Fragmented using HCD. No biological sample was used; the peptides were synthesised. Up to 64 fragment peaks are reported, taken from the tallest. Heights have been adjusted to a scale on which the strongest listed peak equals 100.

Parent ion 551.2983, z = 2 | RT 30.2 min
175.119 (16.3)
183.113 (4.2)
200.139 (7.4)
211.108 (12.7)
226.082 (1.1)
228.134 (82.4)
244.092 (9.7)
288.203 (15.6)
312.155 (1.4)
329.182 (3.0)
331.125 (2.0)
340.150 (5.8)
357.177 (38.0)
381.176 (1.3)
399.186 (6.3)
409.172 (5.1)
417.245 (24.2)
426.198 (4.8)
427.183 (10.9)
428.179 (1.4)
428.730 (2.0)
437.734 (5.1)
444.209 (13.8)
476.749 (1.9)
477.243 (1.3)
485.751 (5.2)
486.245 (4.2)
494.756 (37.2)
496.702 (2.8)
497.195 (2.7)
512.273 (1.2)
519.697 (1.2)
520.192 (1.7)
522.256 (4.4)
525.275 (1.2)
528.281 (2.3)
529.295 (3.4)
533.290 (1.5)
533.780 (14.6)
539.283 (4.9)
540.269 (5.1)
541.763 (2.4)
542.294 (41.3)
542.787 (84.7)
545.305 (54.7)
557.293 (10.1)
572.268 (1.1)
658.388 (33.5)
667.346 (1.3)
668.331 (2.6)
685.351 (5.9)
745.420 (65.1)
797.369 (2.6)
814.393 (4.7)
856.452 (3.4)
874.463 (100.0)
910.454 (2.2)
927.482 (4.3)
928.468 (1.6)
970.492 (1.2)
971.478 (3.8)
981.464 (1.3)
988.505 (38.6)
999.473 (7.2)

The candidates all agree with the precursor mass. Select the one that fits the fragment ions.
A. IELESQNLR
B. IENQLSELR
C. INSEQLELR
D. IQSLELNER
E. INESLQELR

Candidate E, INESLQELR. Series b and y, matched ions: 6 for A, 10 for B, 14 for C, 5 for D and 17 for E.

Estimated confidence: high
Identified fragments:
ion	m/z
y1	175.119
y2	288.203
y3	417.245
y4	545.305
y5	658.388
y6	745.420
y7	874.463
y7^2	437.734
y8	988.505
y8^2	494.756
b2	228.134
b3	357.177
b4	444.209
b5	557.293
b6	685.351
b7	814.393
b8	927.482
y4-17	528.281
y7-18	856.452
y7-18^2	428.730
y8-18	970.492
y8-17	971.478
y8-18^2	485.751
y8-17^2	486.245
b2-17	211.108
b3-17	340.150
b4-18	426.198
b4-17	427.183
b5-18	539.283
b5-17	540.269
b6-18	667.346
b6-17	668.331
b7-17	797.369
b8-17	910.454
a2	200.139
a3	329.182
a5	529.295
precursor-18^2	542.294
precursor-17^2	542.787
NE-18 internal	226.082
NE internal	244.092
NES internal	331.125